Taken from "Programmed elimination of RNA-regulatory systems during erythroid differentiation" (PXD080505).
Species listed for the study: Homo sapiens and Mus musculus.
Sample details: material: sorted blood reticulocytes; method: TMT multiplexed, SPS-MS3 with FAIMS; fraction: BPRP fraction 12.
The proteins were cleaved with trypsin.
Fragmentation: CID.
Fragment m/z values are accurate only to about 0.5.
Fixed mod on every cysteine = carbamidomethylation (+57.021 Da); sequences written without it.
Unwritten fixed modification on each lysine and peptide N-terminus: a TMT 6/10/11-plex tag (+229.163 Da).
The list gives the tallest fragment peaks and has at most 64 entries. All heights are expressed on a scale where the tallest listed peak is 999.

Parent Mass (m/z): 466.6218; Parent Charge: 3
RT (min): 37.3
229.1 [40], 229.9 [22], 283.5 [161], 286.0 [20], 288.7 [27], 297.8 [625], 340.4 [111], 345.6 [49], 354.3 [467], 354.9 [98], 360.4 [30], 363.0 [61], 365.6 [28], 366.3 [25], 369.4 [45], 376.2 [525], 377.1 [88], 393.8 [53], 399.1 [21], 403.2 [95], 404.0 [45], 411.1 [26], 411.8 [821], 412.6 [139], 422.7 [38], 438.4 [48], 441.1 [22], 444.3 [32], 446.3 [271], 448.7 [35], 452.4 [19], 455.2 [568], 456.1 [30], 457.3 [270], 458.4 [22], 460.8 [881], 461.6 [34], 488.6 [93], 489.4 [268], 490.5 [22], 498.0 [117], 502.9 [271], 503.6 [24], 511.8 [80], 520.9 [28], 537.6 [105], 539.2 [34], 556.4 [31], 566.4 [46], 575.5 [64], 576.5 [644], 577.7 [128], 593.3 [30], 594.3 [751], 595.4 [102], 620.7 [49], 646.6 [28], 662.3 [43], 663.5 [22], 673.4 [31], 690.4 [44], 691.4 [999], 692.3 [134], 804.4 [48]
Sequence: LNHLDSLK (confident)
Modifications: only the fixed ones; Molecular formula: C57[13C]8H110N14[15N]2O17; Precursor error: -0.6 ppm; Backbone bonds with an ion: 6 of 7; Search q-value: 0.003; Precursor neutral mass: 1396.844 Da; Specificity: one end was not made by the enzyme
Marked peaks: b3²⁺ (297.8), b4²⁺ (354.3), y1 (376.2), y1 M+1 (377.1), b5²⁺ (411.8), b6-H2O²⁺ (446.3), b6²⁺ (455.2), b2 (457.3), b2 M+1 (458.4), precursor-H2O³⁺ (460.8), y2 (489.4), y2 M+1 (490.5), b7-H2O²⁺ (502.9), b7²⁺ (511.8), a3 (566.4), y3 (576.5), y3 M+1 (577.7), b3 (594.3), b3 M+1 (595.4), y4 (691.4), y4 M+1 (692.3)